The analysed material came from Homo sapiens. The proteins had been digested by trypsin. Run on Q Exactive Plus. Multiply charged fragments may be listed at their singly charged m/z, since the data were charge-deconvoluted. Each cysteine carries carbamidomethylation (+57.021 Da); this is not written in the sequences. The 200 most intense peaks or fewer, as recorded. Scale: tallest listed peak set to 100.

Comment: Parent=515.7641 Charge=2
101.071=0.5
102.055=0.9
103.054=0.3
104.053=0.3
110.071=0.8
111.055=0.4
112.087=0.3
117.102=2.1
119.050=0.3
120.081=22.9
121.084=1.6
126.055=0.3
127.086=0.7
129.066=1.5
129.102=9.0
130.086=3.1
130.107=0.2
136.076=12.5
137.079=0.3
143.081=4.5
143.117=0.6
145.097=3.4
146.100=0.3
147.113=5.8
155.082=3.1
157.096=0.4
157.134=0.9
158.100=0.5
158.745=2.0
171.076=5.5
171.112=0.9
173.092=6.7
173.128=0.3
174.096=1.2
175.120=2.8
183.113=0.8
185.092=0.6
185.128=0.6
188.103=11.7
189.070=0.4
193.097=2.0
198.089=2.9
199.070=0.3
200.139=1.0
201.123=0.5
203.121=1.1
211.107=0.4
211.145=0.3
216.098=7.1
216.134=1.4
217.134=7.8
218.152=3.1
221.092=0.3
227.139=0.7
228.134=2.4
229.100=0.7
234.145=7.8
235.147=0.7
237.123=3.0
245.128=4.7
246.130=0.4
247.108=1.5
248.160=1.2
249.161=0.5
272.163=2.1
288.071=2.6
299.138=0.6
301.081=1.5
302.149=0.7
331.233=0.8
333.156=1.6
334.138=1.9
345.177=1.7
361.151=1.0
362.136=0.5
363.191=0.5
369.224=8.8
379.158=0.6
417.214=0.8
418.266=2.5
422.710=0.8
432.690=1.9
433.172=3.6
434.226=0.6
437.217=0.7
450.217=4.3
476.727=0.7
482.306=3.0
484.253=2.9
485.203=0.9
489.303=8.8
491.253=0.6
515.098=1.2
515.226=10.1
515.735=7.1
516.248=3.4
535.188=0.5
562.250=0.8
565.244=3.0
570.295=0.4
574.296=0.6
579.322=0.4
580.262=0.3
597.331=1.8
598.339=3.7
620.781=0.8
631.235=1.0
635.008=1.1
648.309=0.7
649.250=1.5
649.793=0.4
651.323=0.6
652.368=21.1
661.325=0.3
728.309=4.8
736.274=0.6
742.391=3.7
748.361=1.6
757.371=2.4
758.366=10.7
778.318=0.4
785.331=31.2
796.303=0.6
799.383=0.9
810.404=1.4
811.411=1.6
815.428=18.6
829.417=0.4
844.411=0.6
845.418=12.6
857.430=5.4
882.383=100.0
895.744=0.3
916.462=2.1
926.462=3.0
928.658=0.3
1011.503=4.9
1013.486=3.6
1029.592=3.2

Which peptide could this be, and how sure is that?
NTYYASIAK (prob. 99%)

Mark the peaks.
652.368 is y6 | 815.428 is y7 | 136.076 is imm(Y) | 188.103 is a2 | 129.102 is y1-H2O | 489.303 is y5 | 216.098 is b2 | 147.113 is y1 | 130.086 is y1-NH3 | 218.152 is y2 | 198.089 is b2-H2O | 418.266 is y4 | 272.163 is internal-ASI | 200.139 is y2-H2O | 361.151 is b3-H2O | 485.203 is internal-YYAS | 331.233 is y3 | 379.158 is b3 | 201.123 is y2-NH3 | 362.136 is b3-NH3 | 199.070 is b2-NH3 | 137.079 is imm(Y) iso1 | 130.107 is y1-H2O iso1

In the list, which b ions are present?
b2 and b3.

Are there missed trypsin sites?
Zero missed sites.

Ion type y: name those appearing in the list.
y1, y2, y3, y4, y5, y6 and y7.

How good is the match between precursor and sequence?
The calculated m/z equals 515.7638; accordingly, the error equals +0.5 ppm.